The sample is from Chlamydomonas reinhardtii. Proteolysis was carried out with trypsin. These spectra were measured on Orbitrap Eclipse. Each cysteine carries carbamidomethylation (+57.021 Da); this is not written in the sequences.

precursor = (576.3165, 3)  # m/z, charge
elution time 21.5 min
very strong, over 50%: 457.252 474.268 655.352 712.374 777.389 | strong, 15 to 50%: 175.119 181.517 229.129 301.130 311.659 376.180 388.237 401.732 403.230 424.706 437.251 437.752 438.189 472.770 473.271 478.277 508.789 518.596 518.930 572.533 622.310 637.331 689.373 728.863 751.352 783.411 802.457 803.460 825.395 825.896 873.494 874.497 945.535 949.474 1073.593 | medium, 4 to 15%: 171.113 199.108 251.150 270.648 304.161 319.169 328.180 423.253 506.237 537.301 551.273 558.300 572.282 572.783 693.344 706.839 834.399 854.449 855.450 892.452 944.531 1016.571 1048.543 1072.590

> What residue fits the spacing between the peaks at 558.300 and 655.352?
Measured gap 97.052 versus residue mass 97.053: a match to proline (P).

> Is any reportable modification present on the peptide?
No modifications to list.

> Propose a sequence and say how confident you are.
1) VVAHAPGGIAAAGPTPGGAR, 99%

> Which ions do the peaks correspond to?
175.119: y1+; 457.252: y5+; 229.129: y5++; 558.300: y6+; 655.352: y7+; 328.180: y7++; 712.374: y8+; 783.411: y9+; 854.449: y10+; 478.277: b5+; 689.373: b8+; 802.457: b9+; 401.732: b9++; 873.494: b10+; 437.251: b10++; 944.531: b11+; 472.770: b11++; 1072.590: b13+; 270.648: y6-H2O++
Probably mixed in: YHHLAEPAAEHVGPGTYAVER, 4+, precursor 576.78. Ions: 301.130: b2+; 304.161: y2+; 403.230: y3+; 438.189: b3+; 474.268: y4+; 551.273: b4+; 622.310: b5+; 637.331: y5+; 751.352: b6+; 892.452: y8+; 949.474: y9+; 1048.543: y10+